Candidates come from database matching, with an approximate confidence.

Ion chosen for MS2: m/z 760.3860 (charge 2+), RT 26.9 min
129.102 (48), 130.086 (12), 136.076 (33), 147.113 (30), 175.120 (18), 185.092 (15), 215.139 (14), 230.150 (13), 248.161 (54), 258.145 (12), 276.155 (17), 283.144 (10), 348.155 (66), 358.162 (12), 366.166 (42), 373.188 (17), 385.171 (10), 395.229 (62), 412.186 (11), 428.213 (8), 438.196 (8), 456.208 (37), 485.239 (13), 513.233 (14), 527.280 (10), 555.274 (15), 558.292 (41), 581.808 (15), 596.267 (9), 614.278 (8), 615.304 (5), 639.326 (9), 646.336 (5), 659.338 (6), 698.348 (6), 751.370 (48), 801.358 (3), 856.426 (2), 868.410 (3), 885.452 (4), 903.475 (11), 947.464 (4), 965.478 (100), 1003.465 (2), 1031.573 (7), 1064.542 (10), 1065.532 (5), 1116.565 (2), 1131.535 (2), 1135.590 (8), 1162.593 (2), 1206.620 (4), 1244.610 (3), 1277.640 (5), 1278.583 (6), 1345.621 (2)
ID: ELDMKEKELQEK
Conf.: 0.99
Elemental formula: C64H110N16O24S
Error: -1.7 ppm
Backbone bonds with an ion: 9 of 11
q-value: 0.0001
Order not fixed by the main ion series: E1-L2, E6-K7
Labelled peaks: 129.102 = y1-H2O, 130.086 = y1-NH3, 147.113 = y1, 215.139 = a2, 258.145 = y2-H2O, 276.155 = y2, 358.162 = b3, 581.808 = y9^2+, 639.326 = y10^2+, 646.336 = y5, 751.370 = p-H2O^2+, 856.426 = b7-H2O, 885.452 = y7-H2O, 903.475 = y7, 1003.465 = b8, 1031.573 = y8, 1116.565 = b9, 1162.593 = y9, 1244.610 = b10, 1277.640 = y10

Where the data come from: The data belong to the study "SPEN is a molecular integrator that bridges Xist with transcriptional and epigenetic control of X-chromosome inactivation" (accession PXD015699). Sampled organism(s): Mus musculus. The proteins had been digested by trypsin. For these measurements the instrument was Q Exactive HF-X and fragmentation was done by HCD.